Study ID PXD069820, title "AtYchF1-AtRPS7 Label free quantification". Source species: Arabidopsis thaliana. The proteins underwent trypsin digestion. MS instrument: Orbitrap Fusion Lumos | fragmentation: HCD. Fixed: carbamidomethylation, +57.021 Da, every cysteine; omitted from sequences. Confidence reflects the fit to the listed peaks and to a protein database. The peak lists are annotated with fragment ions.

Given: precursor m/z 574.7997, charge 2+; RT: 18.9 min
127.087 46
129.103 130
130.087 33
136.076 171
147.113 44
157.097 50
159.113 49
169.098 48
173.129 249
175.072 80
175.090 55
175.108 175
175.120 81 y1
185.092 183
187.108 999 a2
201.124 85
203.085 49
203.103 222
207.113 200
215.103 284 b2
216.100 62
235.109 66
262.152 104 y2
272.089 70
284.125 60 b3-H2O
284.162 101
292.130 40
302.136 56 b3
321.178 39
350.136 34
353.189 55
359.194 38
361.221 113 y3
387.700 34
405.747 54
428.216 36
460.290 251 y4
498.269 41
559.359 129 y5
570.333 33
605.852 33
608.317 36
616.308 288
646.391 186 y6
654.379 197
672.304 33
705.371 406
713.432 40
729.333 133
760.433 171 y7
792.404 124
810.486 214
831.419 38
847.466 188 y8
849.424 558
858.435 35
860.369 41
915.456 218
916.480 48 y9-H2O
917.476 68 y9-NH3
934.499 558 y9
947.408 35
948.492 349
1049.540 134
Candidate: DVSSNSVVVSR
Estimated probability: 0.99
Runners-up: none close
PTMs: none | Molecular formula: C46H81N15O19 | Monoisotopic mass: 1147.5833 Da | Mass error: +1.3 ppm | Explained intensity: 38% | Bonds covered: 9 of 10 | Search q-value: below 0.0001
Apparently also in the isolation window: AYGELPENTR, charge 2, m/z 575.28; its peaks: 235.109 = b2; 292.130 = b3; 616.308 = y5; 858.435 = y7; 915.456 = y8